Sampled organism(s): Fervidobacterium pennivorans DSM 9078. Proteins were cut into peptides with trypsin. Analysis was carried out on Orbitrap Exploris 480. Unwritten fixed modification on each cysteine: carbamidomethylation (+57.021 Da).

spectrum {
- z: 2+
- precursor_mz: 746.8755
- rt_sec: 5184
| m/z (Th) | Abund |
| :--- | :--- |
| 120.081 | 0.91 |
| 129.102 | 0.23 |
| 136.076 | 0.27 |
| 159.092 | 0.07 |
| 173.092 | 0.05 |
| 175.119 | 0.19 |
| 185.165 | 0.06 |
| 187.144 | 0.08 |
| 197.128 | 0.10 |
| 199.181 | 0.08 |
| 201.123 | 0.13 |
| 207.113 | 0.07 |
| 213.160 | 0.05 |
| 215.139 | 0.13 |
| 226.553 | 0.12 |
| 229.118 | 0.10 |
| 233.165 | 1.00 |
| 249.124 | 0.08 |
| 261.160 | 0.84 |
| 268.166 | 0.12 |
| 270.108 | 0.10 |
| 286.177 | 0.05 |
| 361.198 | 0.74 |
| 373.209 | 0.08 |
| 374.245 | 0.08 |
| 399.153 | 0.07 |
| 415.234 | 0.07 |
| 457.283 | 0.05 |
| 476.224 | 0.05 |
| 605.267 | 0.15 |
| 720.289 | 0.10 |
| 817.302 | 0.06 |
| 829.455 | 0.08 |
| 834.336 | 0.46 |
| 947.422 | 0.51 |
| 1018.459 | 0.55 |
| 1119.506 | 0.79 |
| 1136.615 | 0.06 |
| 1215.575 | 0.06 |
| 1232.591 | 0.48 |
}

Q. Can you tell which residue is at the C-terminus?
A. It is arginine (R).

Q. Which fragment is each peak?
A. 175.119 (y_1 +R), 361.198 (y_2 +W), 476.224 (y_3 +D), 605.267 (y_4 +E), 720.289 (y_5 +D), 834.336 (y_6 +N), 947.422 (y_7 +I), 1018.459 (y_8 +A), 1119.506 (y_9 +T), 1232.591 (y_10 +L), 261.160 (b_2 +FL), 374.245 (b_3 +L), 1215.575 (y_10-NH3), 457.283 (b_4-H2O), 233.165 (a_2), 173.092 (internal-TA), 187.144 (internal-LT-CO), 197.128 (internal-LT-H2O), 215.139 (internal-LT), 268.166 (internal-LTA-H2O), 286.177 (internal-LTA), 120.081 (immonium F), 159.092 (immonium W)

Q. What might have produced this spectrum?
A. FLLTAINDEDWR
ID confidence: 0.99